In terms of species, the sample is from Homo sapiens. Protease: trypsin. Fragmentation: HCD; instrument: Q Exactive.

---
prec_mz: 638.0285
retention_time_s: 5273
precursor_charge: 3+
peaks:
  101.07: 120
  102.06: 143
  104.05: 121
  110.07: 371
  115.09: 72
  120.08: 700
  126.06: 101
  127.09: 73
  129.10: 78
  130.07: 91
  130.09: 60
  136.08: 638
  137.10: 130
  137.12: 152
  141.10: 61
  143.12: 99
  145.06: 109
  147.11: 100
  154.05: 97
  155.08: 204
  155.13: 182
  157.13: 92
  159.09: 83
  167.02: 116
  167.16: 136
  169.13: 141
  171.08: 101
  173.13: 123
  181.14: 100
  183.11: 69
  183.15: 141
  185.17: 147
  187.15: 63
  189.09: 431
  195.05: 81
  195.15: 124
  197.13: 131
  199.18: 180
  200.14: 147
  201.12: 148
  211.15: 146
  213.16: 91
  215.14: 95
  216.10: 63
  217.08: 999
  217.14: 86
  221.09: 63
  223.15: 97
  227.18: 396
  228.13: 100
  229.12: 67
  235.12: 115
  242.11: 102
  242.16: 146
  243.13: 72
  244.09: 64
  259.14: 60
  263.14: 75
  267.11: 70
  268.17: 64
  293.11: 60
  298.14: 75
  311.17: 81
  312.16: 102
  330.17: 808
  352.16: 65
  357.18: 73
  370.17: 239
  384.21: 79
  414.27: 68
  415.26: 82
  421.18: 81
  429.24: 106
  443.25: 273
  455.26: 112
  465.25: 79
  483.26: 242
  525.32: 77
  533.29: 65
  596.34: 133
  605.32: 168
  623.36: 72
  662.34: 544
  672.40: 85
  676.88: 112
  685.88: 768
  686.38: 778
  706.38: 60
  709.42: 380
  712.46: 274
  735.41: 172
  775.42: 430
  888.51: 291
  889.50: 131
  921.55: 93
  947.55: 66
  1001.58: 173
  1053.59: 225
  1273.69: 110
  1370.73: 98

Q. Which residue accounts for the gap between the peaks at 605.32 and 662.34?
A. The gap amounts to 57.02; the matching residue is glycine (G) at residue mass 57.02.

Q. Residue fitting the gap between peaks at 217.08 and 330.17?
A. Delta = 113.09; match: leucine or isoleucine (L/I) (residue mass 113.08).

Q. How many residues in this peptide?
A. Length: 18 residues.

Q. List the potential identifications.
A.
- SELLVPGSQLILGPHESK(+8) | 0.99

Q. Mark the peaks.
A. Q immonium = 101.07, E immonium = 102.06, H immonium = 110.07, y1-H2O = 137.12, y1 = 155.13, a2 = 189.09, b2 = 217.08, internal PGS = 242.11, y2 = 242.16, internal LGP = 268.17, b3-H2O = 312.16, b3 = 330.17, internal PGSQ = 370.17, a4 = 415.26, b4 = 443.25, internal PGSQL = 483.26, internal PGSQLI = 596.34, y5 = 605.32, y6 = 662.34, y13-H2O^2 = 676.88, y13^2 = 685.88, y13^2 M+1 = 686.38, y14^2 = 735.41, y7 = 775.42, y8 = 888.51, y9 = 1001.58, y12 = 1273.69, y13 = 1370.73